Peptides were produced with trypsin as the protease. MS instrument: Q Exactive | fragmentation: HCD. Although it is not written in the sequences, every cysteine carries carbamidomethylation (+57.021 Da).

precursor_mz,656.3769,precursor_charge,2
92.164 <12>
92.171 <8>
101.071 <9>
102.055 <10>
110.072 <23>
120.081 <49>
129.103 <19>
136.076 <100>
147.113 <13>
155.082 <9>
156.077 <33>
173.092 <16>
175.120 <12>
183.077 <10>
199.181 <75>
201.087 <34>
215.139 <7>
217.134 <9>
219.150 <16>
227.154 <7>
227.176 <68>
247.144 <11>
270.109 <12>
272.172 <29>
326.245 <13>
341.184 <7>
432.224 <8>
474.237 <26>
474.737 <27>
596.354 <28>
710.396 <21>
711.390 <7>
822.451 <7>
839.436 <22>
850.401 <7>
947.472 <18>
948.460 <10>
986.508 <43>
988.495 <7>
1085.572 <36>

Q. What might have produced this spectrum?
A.
1. LIVFENPNIPR	0.99

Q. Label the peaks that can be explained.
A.
102.055: imm. E
120.081: imm. F
175.120: y1
199.181: a2
219.150: internal-VF-CO
227.176: b2
247.144: internal-VF
272.172: y2
326.245: b3
596.354: y5
710.396: y6
839.436: y7
986.508: y8
1085.572: y9

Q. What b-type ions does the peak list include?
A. b2 and b3.

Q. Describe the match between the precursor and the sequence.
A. Against the calculated m/z of 656.3746, the error is +3.5 ppm.

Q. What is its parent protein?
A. Immunoglobulin superfamily member 21 (Igsf21, Q7TNR6), residues 428 to 438.

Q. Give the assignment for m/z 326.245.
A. m/z 326.245 represents b3, namely the first 3 residues (LIV), charge 1+.